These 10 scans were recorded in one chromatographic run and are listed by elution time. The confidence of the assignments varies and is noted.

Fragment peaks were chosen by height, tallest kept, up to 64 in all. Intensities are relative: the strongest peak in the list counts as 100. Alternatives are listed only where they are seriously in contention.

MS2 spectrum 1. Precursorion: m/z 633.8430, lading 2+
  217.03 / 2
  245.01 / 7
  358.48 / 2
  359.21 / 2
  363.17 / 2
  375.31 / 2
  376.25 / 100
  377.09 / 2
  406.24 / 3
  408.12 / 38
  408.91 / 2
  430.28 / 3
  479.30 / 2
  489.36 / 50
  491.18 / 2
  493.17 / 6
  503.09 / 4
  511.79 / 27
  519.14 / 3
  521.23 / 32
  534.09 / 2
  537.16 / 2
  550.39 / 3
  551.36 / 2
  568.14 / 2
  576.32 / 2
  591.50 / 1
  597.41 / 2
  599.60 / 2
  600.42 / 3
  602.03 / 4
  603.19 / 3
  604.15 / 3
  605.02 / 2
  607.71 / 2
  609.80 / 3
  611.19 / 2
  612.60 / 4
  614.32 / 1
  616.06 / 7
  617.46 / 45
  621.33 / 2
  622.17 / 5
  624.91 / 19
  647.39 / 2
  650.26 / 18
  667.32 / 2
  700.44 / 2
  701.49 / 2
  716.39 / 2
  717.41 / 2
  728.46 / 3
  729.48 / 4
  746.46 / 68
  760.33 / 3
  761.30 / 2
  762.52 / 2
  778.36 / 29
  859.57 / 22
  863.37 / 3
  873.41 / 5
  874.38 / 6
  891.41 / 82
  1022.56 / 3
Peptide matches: {"DEYIEQLK(tmt)": 0.99}
Identified fragments:
m/z 376.25: y1
m/z 489.36: y2
m/z 617.46: y3
m/z 746.46: y4
m/z 859.57: y5
m/z 430.28: y5++
m/z 1022.56: y6
m/z 511.79: y6++
m/z 245.01: b2
m/z 408.12: b3
m/z 521.23: b4
m/z 650.26: b5
m/z 778.36: b6
m/z 891.41: b7
m/z 359.21: y1-NH3
m/z 600.42: y3-NH3
m/z 728.46: y4-H2O
m/z 729.48: y4-NH3
m/z 760.33: b6-H2O
m/z 873.41: b7-H2O
m/z 874.38: b7-NH3
m/z 863.37: a7
m/z 624.91: precursor-H2O++
m/z 377.09: y1 M+1

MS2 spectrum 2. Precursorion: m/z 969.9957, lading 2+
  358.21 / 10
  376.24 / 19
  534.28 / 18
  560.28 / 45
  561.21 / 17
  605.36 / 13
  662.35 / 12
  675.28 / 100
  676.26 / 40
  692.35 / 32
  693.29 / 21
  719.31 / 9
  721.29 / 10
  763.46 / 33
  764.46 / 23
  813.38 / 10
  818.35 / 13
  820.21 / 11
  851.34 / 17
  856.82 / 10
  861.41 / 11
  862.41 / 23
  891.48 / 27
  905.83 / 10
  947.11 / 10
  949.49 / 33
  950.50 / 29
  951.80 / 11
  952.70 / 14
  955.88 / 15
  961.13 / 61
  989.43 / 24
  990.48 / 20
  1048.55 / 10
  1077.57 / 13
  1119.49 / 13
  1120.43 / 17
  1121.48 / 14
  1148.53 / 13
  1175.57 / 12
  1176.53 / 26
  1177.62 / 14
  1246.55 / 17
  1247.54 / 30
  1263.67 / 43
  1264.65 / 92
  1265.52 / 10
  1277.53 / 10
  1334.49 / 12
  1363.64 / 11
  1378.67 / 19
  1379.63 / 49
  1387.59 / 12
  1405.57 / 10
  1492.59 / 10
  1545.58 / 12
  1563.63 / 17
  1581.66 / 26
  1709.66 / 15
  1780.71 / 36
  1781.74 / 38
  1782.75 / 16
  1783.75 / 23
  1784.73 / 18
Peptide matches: {"(tmt)-QSDDWQWASASAK(tmt) selected as M+1": 0.85, "(tmt)-Q(deam)SDDWQWASASAK(tmt)": 0.05}
The 1 Da shift has two readings: isotope or deamidation.
Identified fragments under the best match:
m/z 376.24: y1
m/z 534.28: y3
m/z 605.36: y4
m/z 692.35: y5
m/z 763.46: y6
m/z 949.49: y7
m/z 1077.57: y8
m/z 1263.67: y9
m/z 1378.67: y10
m/z 358.21: b1
m/z 560.28: b3
m/z 675.28: b4
m/z 861.41: b5
m/z 989.43: b6
m/z 1175.57: b7
m/z 1246.55: b8
m/z 1387.59: b10-NH3
m/z 1545.58: b12-NH3
m/z 561.21: b3 M+1
m/z 676.26: b4 M+1

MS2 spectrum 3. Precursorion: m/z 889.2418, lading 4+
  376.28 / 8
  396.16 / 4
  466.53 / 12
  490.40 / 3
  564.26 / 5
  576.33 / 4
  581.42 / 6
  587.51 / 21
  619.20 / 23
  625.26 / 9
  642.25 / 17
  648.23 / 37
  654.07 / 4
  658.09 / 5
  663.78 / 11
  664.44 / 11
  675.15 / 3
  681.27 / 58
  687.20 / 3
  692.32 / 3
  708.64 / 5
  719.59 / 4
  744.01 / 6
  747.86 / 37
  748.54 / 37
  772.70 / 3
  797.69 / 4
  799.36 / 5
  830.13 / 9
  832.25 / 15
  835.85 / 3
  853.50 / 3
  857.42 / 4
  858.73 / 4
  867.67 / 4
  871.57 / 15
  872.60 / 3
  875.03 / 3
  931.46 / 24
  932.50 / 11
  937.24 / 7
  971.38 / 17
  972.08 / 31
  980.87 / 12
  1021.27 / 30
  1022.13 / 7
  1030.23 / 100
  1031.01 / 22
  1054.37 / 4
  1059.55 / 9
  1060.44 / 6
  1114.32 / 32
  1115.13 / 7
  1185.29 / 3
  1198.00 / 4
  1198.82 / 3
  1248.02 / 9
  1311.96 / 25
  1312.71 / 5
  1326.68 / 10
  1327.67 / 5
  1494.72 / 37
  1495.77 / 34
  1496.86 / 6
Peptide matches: {"(tmt)-QK(tmt)GDTPASATAGDTLSVPAPAVQPEESLK(tmt) selected as M+1": 0.99}
Identified fragments:
m/z 376.28: y1
m/z 576.33: y3
m/z 931.46: y6
m/z 466.53: y6++
m/z 1059.55: y7
m/z 1326.68: y10
m/z 663.78: y10++
m/z 1494.72: y12
m/z 747.86: y12++
m/z 744.01: b11++
m/z 830.13: b13++
m/z 937.24: b15++
m/z 980.87: b16++
m/z 1030.23: b17++
m/z 1114.32: b19++
m/z 1198.00: b21++
m/z 1248.02: b22++
m/z 1311.96: b23++
m/z 871.57: b14-H2O++
m/z 1021.27: b17-H2O++
m/z 971.38: b16-H2O++ or b5-NH3
m/z 932.50: y6 M+1
m/z 1060.44: y7 M+1
m/z 1327.67: y10 M+1
m/z 1495.77: y12 M+1

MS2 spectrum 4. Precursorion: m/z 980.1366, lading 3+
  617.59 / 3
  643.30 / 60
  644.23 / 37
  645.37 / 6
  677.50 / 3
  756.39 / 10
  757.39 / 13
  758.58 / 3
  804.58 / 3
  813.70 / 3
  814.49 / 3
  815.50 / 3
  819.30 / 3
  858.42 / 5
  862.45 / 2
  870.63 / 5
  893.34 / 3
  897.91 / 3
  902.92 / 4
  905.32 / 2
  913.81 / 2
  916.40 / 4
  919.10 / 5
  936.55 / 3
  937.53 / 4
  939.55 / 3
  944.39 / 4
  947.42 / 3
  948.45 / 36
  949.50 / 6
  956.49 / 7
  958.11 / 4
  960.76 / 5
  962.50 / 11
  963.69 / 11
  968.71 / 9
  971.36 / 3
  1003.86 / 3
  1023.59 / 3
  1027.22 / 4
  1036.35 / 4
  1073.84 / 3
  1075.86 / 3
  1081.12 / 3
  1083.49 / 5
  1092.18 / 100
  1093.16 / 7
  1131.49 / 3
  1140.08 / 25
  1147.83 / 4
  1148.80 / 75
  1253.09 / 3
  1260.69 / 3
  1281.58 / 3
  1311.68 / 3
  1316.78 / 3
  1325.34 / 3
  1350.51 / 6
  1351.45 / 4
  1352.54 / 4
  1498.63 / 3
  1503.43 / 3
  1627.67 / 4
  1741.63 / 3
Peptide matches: {"(tmt)-EQSSSEDTDAAFELNSQLLPQENR selected as M+1": 0.40, "(tmt)-EQ(deam)SSSEDTDAAFELNSQLLPQENR": 0.15}
The 1 Da shift has two readings: isotope or deamidation.
Identified fragments under the best match:
m/z 643.30: y5
m/z 756.39: y6
m/z 1311.68: y11
m/z 1350.51: b11
m/z 1260.69: b21++
m/z 1351.45: b11 M+1

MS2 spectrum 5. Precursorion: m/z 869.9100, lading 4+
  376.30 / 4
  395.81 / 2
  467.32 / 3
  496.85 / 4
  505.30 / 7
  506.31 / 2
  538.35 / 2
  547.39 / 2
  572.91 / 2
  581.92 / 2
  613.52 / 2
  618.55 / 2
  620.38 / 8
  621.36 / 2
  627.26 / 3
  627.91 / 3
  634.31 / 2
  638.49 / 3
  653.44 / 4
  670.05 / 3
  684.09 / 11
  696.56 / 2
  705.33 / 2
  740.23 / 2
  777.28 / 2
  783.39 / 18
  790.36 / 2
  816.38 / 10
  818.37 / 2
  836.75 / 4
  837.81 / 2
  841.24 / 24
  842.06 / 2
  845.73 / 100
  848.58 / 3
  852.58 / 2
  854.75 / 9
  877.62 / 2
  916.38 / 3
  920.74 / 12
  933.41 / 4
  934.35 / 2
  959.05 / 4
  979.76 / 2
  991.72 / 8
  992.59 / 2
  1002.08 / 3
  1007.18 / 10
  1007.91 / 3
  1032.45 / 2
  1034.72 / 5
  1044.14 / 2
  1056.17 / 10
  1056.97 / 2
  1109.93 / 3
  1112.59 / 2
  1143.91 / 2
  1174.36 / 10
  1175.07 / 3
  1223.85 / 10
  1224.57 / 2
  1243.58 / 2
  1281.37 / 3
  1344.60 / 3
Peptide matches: {"(tmt)-LYFHSDTC(cam)LPLRPQEMEVDS(ph)EDEK(tmt)": 0.95}
Identified fragments:
m/z 376.30: y1
m/z 505.30: y2
m/z 620.38: y3
m/z 916.38: y5
m/z 1056.17: y15++
m/z 653.44: b3
m/z 496.85: b6++
m/z 547.39: b7++
m/z 684.09: b9++
m/z 1174.36: b17++
m/z 783.39: b17+++
m/z 1223.85: b18++
m/z 816.38: b18+++
m/z 1281.37: b19++
m/z 854.75: b19+++
m/z 818.37: y5-H3PO4
m/z 933.41: y6-H3PO4
m/z 467.32: y6-H3PO4++
m/z 1032.45: y7-H3PO4
m/z 1007.18: y15-H3PO4++
m/z 920.74: b21-H3PO4+++
m/z 845.73: precursor-H3PO4++++
m/z 621.36: y3 M+1
m/z 934.35: y6-H3PO4 M+1

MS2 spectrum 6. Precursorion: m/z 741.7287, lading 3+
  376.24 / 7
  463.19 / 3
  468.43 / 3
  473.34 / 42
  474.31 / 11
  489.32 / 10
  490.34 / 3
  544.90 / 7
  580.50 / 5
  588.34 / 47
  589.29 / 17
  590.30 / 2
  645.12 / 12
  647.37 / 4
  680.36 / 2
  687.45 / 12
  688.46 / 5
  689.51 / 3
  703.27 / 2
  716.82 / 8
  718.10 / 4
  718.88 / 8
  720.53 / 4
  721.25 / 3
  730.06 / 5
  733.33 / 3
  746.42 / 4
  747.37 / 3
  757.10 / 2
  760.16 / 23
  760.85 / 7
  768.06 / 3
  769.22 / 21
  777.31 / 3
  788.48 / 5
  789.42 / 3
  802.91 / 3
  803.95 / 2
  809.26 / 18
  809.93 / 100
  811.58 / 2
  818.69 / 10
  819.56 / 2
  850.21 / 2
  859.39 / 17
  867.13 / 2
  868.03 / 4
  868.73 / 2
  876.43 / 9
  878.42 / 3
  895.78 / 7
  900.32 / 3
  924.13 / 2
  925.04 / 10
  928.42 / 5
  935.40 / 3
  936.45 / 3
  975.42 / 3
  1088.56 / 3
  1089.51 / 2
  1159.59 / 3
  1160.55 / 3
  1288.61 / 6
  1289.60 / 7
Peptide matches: {"(tmt)-SGC(cam)IVNN(deam)LAEFTVDPK(tmt)": 0.55, "(tmt)-SGC(cam)IVN(deam)NLAEFTVDPK(tmt)": 0.45}
The doubt is over which residue is modified.
Identified fragments under the best match:
m/z 376.24: y1
m/z 473.34: y2
m/z 588.34: y3
m/z 687.45: y4
m/z 788.48: y5
m/z 647.37: b4
m/z 746.42: b5
m/z 975.42: b7
m/z 1088.56: b8
m/z 544.90: b8++
m/z 1159.59: b9
m/z 580.50: b9++
m/z 1288.61: b10
m/z 645.12: b10++
m/z 769.22: b12++
m/z 818.69: b13++
m/z 876.43: b14++
m/z 760.16: b12-H2O++
m/z 809.26: b13-H2O++
m/z 474.31: y2 M+1
m/z 589.29: y3 M+1
m/z 688.46: y4 M+1
m/z 789.42: y5 M+1
m/z 1089.51: b8 M+1

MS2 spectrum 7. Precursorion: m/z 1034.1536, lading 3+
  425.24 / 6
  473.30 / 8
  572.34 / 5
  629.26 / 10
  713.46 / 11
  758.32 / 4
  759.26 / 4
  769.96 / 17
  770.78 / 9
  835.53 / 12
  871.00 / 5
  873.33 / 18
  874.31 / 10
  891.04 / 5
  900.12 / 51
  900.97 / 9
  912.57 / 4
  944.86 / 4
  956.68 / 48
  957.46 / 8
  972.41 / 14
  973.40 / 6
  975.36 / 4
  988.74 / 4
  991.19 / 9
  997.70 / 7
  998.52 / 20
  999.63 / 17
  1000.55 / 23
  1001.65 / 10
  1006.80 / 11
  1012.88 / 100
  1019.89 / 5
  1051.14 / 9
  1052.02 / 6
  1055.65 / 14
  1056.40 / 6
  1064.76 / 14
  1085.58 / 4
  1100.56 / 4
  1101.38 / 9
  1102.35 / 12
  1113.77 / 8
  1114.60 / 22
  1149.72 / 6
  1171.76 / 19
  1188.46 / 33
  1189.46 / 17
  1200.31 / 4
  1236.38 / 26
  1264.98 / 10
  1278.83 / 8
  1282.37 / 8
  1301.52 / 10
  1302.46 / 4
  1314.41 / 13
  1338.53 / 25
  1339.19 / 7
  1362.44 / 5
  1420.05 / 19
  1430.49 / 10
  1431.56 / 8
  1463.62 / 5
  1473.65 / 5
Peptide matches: {"(tmt)-HGNTELTGQEELMEISEVDEGFYSR selected as M+1": 0.98}
Identified fragments:
m/z 425.24: y3
m/z 572.34: y4
m/z 629.26: y5
m/z 758.32: y6
m/z 873.33: y7
m/z 972.41: y8
m/z 1101.38: y9
m/z 1188.46: y10
m/z 1301.52: y11
m/z 1430.49: y12
m/z 713.46: b11++
m/z 769.96: b12++
m/z 835.53: b13++
m/z 900.12: b14++
m/z 956.68: b15++
m/z 1064.76: b17++
m/z 1171.76: b19++
m/z 1236.38: b20++
m/z 1264.98: b21++
m/z 1420.05: b23++
m/z 891.04: b14-H2O++
m/z 991.19: b16-H2O++
m/z 1055.65: b17-H2O++
m/z 1338.53: y23++ or b22++
m/z 874.31: y7 M+1
m/z 973.40: y8 M+1
m/z 1189.46: y10 M+1
m/z 1302.46: y11 M+1
m/z 1431.56: y12 M+1

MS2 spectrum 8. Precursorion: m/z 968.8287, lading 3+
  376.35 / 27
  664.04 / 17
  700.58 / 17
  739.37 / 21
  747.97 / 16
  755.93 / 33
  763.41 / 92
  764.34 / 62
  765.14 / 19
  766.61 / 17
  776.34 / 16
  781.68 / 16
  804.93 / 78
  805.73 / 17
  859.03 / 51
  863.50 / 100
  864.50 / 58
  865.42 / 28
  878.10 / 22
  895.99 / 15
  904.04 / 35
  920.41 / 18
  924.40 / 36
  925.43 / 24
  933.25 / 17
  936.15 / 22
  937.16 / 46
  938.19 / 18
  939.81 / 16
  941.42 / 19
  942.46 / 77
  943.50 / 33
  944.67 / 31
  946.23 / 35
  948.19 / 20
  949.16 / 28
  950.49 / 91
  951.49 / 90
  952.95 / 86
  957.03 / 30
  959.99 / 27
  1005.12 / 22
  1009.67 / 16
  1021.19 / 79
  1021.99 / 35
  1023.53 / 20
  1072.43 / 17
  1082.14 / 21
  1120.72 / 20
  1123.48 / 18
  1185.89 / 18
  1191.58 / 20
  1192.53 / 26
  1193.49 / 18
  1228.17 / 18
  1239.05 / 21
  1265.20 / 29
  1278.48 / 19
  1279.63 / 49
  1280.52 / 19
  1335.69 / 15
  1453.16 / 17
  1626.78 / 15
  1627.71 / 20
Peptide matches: {"(tmt)-TDAFVPVYSDSTIQ(deam)EASPNFEK(tmt)": 0.55, "(tmt)-TDAFVPVYSDSTIQEASPNFEK(tmt) selected as M+1": 0.25, "(tmt)-TDAFVPVYSDSTIQEASPN(deam)FEK(tmt)": 0.10}
The 1 Da shift has two readings: isotope or deamidation.
Identified fragments under the best match:
m/z 376.35: y1
m/z 863.50: y5
m/z 950.49: y6
m/z 1279.63: y9
m/z 763.41: b5
m/z 878.10: b14++
m/z 942.46: b15++
m/z 1265.20: b21++
m/z 1191.58: b9-H2O or b20-H2O++
m/z 864.50: y5 M+1
m/z 1280.52: y9 M+1

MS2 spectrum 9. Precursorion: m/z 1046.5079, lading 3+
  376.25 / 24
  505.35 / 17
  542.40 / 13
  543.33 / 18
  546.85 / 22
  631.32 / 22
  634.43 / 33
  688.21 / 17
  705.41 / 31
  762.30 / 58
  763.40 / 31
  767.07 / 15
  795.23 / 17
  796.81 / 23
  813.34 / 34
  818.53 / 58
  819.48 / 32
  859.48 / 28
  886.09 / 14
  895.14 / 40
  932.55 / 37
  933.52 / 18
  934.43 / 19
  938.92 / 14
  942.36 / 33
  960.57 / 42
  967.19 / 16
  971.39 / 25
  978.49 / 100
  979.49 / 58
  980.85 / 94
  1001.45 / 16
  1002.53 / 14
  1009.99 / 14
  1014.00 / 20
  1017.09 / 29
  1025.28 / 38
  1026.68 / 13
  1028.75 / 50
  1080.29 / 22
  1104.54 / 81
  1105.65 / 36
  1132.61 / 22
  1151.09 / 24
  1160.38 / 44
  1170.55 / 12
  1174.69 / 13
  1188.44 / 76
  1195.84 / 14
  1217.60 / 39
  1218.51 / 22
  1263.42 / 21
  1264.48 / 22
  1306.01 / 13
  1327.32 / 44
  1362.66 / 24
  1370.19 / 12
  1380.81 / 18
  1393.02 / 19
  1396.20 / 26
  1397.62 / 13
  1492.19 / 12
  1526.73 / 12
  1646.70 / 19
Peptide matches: {"(tmt)-QALYLC(cam)PSTC(cam)SDYMLGDGIQEEK(tmt) selected as M+1": 0.99}
Identified fragments:
m/z 376.25: y1
m/z 505.35: y2
m/z 634.43: y3
m/z 762.30: y4
m/z 932.55: y6
m/z 1104.54: y8
m/z 1217.60: y9
m/z 1080.29: y17++
m/z 1160.38: y18++
m/z 542.40: b3
m/z 705.41: b4
m/z 818.53: b5
m/z 978.49: b6
m/z 813.34: b12++
m/z 895.14: b13++
m/z 960.57: b14++
m/z 1017.09: b15++
m/z 1188.44: b19++
m/z 1151.09: y18-H2O++
m/z 886.09: b13-H2O++
m/z 763.40: y4 M+1
m/z 819.48: b5 M+1
m/z 933.52: y6 M+1
m/z 979.49: b6 M+1
m/z 1105.65: y8 M+1
m/z 1218.51: y9 M+1

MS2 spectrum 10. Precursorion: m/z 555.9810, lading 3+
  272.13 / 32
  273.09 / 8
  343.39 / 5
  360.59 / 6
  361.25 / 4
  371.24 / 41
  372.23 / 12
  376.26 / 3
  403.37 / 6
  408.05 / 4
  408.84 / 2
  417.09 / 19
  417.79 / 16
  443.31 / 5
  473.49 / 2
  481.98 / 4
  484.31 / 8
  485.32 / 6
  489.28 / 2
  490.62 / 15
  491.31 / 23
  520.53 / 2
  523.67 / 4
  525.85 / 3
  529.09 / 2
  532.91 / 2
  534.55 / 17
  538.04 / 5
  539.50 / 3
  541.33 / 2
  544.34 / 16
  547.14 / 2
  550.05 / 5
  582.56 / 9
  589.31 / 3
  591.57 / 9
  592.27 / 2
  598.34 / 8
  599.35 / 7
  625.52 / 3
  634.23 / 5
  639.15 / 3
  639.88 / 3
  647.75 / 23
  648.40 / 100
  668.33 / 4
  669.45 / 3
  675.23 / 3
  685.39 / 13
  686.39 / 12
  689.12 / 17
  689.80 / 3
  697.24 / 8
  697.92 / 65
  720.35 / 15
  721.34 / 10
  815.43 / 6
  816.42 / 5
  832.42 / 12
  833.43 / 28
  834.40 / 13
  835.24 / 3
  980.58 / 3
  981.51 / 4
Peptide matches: {"(tmt)-ITM(ox)ELFSNIVPR selected as M+1": 0.98}
Identified fragments:
m/z 272.13: y2
m/z 371.24: y3
m/z 484.31: y4
m/z 598.34: y5
m/z 685.39: y6
m/z 832.42: y7
m/z 720.35: b4
m/z 833.43: b5
m/z 980.58: b6
m/z 490.62: b6++
m/z 534.55: b7++
m/z 591.57: b8++
m/z 647.75: b9++
m/z 582.56: b8-H2O++
m/z 417.09: y7++ or b5++
m/z 372.23: y3 M+1
m/z 834.40: b5 M+1

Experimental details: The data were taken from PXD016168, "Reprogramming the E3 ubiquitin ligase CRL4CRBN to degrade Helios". The biological material was derived from Homo sapiens. The proteins were cleaved with trypsin. How were the spectra acquired? On Orbitrap Fusion Lumos, using CID. Fragment m/z values are accurate only to about 0.5.